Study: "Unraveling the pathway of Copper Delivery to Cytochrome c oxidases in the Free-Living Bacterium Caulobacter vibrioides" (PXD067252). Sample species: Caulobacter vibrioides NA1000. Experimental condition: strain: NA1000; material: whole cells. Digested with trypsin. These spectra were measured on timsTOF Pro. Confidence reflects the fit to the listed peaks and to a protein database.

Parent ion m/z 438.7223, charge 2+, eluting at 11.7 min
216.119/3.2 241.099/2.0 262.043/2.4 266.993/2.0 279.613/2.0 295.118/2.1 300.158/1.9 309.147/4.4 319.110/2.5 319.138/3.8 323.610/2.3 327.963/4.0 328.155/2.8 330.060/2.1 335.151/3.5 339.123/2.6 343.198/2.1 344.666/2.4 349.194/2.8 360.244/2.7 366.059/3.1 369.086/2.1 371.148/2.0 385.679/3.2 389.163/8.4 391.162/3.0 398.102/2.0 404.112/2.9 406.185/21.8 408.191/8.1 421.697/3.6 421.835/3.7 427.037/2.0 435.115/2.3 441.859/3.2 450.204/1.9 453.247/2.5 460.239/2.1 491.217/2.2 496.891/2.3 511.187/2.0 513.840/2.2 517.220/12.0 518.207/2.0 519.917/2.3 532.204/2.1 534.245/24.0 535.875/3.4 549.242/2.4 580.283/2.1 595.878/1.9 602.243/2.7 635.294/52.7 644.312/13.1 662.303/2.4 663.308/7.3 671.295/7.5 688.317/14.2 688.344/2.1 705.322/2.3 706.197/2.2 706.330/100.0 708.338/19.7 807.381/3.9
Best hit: AVATQAC(cam)R
Reliability: near certain, 99%
Modified residues: carbamidomethylation on C7 | Molecular formula: C34H61N13O12S | Precursor error: +2.0 ppm | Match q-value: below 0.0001 | Protein: Exopolyphosphatase GppA (CCNA_01686, A0A0H3C8J7) | Location: 98-105 | Order not fixed by the main ion series: A1-V2, C7-R8
Matched peaks: y6+ (706.330), y5+ (635.294), y4+ (534.245), y3+ (406.185), y6-H2O+ (688.317), y4-NH3+ (517.220), y3-NH3+ (389.163), y5-H2O++ (309.147), y2+ (335.151), b5-H2O+ (453.247), y6-H2O++ (344.666), b4+ (343.198)